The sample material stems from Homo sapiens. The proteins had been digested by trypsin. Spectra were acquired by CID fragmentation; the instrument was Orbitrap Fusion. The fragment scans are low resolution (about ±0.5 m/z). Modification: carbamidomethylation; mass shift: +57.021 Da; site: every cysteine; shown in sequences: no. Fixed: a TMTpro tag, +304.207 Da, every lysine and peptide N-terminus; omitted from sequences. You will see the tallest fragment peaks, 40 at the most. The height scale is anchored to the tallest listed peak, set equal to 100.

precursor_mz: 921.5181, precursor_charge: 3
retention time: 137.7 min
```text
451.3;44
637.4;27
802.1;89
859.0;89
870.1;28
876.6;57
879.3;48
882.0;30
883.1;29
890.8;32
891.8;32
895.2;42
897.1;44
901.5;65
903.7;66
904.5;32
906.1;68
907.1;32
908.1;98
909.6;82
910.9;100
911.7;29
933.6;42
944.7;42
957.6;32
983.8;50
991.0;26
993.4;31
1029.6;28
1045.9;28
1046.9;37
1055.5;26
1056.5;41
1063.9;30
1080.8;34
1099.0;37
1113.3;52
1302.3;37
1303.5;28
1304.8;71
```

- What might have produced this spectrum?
  1) RVNLPVPMFEDNLGPQLSK | very strong, 99%

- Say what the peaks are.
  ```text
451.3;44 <y1>
637.4;27 <unassigned>
802.1;89 <b11 2+>
859.0;89 <b12 2+>
870.1;28 <unassigned>
876.6;57 <y5>
879.3;48 <unassigned>
882.0;30 <unassigned>
883.1;29 <unassigned>
890.8;32 <y13 2+>
891.8;32 <unassigned>
895.2;42 <unassigned>
897.1;44 <unassigned>
901.5;65 <unassigned>
903.7;66 <unassigned>
904.5;32 <unassigned>
906.1;68 <unassigned>
907.1;32 <unassigned>
908.1;98 <unassigned>
909.6;82 <unassigned>
910.9;100 <unassigned>
911.7;29 <unassigned>
933.6;42 <y6>
944.7;42 <unassigned>
957.6;32 <unassigned>
983.8;50 <b6 or b15-H2O 2+>
991.0;26 <unassigned>
993.4;31 <unassigned>
1029.6;28 <y7-NH3>
1045.9;28 <unassigned>
1046.9;37 <unassigned>
1055.5;26 <unassigned>
1056.5;41 <b16 2+>
1063.9;30 <unassigned>
1080.8;34 <b7>
1099.0;37 <unassigned>
1113.3;52 <b17 2+>
1302.3;37 <unassigned>
1303.5;28 <unassigned>
1304.8;71 <unassigned>
```

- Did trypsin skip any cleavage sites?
  Yes, 1; the enzyme did not cut after R1.

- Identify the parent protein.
  Coiled-coil domain-containing protein 8 (CCDC8, Q9H0W5), residues 172 to 190.

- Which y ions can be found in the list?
  y1, y5, y6 and y13.

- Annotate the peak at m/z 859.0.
  Identity of m/z 859.0: b12 2+ - the first 12 residues (RVNLPVPMFEDN), charge 2+.